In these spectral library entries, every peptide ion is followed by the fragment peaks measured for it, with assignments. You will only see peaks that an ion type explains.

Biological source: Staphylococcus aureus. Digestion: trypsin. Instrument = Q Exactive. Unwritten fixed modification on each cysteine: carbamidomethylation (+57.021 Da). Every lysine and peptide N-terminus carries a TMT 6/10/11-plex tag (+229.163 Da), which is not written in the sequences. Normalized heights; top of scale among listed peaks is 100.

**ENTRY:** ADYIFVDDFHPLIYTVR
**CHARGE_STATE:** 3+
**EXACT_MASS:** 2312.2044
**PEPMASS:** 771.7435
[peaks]
110.071 | 100 imm H
111.073 | 5 imm H isotope
120.081 | 44 imm F
136.075 | 4 imm Y
158.092 | 3 y1-NH3
175.119 | 15 y1
183.149 | 8 int PL-CO
201.123 | 1 int TV
211.144 | 15 int PL
215.102 | 1 int VD
219.149 | 3 int FV-CO
230.170 | 6 cleaved tag
235.119 | 4 int HP
247.144 | 2 int FV
249.159 | 1 int YI-CO
257.139 | 5 int FH-CO
257.160 | 3 y2-NH3
273.212 | 2 a1
274.187 | 2 y2
277.154 | 1 int YI
285.134 | 9 int FH
301.207 | 4 b1
324.227 | 8 int PLI
330.129 | 3 int VDD
358.208 | 2 y3-NH3
362.170 | 3 int FVD
375.234 | 3 y3
400.161 | 1 int DFH
416.233 | 25 b2
477.197 | 2 int FVDD
487.290 | 3 int PLIY
521.271 | 3 y4-NH3
538.297 | 8 y4
551.302 | 4 a3
579.297 | 30 b3
588.338 | 2 int PLIYT
651.381 | 10 y5
664.386 | 7 a4
692.380 | 43 b4
764.465 | 9 y6
811.455 | 4 a5
839.449 | 29 b5
843.507 | 2 y7-H2O
861.517 | 86 y7
938.517 | 7 b6
980.566 | 6 y8-H2O
998.577 | 8 y8
1053.544 | 7 b7
1145.646 | 2 y9
1168.571 | 27 b8
1260.672 | 2 y10
1287.645 | 3 a9
1315.640 | 6 b9
1375.699 | 3 y11
1452.698 | 2 b10
$$$$
P(correct): 99%

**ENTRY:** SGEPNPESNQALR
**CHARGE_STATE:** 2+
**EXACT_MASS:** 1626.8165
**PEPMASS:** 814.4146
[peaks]
101.071 | 4 imm Q
112.087 | 6 imm R-NH3
158.092 | 8 y1-NH3
175.119 | 47 y1
199.107 | 4 int EP-CO
212.103 | 9 int PN
227.102 | 9 int EP
230.170 | 63 cleaved tag
271.176 | 8 y2-NH3
288.202 | 5 y2
289.207 | 13 a1
317.202 | 21 b1
342.213 | 4 y3-NH3
346.228 | 4 a2
359.240 | 5 y3
374.223 | 21 b2
401.178 | 3 int SNQA
475.271 | 50 a3
487.298 | 6 y4
503.266 | 100 b3
556.236 | 6 int PESNQ
584.314 | 4 y5-NH3
600.318 | 7 b4
601.344 | 5 y5
686.367 | 10 a5
688.373 | 27 y6
714.361 | 58 b5
805.411 | 4 precursor-H2O++
897.442 | 5 y8-NH3
912.462 | 5 a7
914.467 | 28 y8
940.455 | 20 b7
1011.486 | 5 y9-NH3
1027.491 | 5 b8
1108.542 | 7 y10-NH3
1125.563 | 58 y10
1141.529 | 6 b9
1269.594 | 4 b10
1311.626 | 8 y12
1312.628 | 23 a11
1340.630 | 7 b11
1341.628 | 8 b11 isotope
$$$$
P(correct): 99%

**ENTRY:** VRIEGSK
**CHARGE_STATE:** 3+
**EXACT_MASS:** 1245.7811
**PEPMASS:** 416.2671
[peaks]
102.055 | 39 imm E
112.087 | 8 imm R-NH3
230.170 | 73 cleaved tag
232.157 | 10 y2++
301.243 | 11 a1
329.238 | 25 b1
376.275 | 46 y1
463.307 | 35 y2
468.313 | 94 b2-NH3
485.339 | 36 b2
502.318 | 9 y3-H2O
520.329 | 100 y3
570.428 | 5 a3
581.396 | 47 b3-NH3
631.361 | 23 y4-H2O
649.371 | 36 y4
699.470 | 25 a4
710.439 | 16 b4-NH3
727.467 | 4 b4
762.455 | 15 y5
767.460 | 10 b5-NH3
784.487 | 9 b5
843.525 | 5 a6
854.492 | 4 b6-NH3
871.519 | 11 b6
901.527 | 11 y6-NH3
918.556 | 8 y6
$$$$
P(correct): 99%

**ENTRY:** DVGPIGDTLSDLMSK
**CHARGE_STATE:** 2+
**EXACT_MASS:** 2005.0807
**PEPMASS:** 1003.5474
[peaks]
155.082 | 4 int GP
230.170 | 92 cleaved tag
345.197 | 100 b1
376.276 | 33 y1
383.192 | 4 int PIGD
416.271 | 37 a2
444.266 | 52 b2
463.308 | 46 y2
473.293 | 5 a3
501.287 | 50 b3
594.349 | 28 y3
598.341 | 13 b4
683.429 | 29 a5
707.432 | 63 y4
711.424 | 32 b5
768.446 | 10 b6
822.459 | 16 y5
883.472 | 57 b7
909.492 | 29 y6
966.508 | 5 b8-H2O
984.521 | 13 b8
1022.576 | 13 y7
1069.606 | 4 a9
1079.600 | 5 b9-H2O
1097.605 | 12 b9
1123.625 | 44 y8
1184.638 | 7 b10
1238.647 | 10 y9
1277.653 | 6 y10-H2O
1281.654 | 6 b11-H2O
1295.672 | 40 y10
1299.664 | 41 b11
1408.752 | 7 y11
1412.748 | 12 b12
1505.809 | 21 y12
1543.791 | 9 b13
1562.829 | 35 y13
1661.904 | 17 y14
$$$$
P(correct): 99%